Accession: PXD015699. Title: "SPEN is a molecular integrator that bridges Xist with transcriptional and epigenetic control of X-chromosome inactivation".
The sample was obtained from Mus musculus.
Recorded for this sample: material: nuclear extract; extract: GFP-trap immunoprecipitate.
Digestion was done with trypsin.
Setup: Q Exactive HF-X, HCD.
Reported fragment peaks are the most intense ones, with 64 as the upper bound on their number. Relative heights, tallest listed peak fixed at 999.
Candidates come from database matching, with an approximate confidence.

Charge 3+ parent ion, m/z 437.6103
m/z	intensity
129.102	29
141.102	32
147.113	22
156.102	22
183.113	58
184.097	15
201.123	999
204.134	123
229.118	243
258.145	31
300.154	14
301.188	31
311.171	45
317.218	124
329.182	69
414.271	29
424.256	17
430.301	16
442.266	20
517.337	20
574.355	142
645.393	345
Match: KAPNKALASILGK (very likely)
Mods: none; Theoretical neutral mass: 1309.8082 Da; Precursor error: +0.7 ppm; Intensity explained: 16%; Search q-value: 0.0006; Species: Mus musculus; Precursor neutral mass: 1309.809 Da
Annotation: 129.102 is y1-H2O+, 147.113 is y1+, 183.113 is b2-NH3+, 204.134 is y2+, 317.218 is y3+, 430.301 is y4+, 517.337 is y5+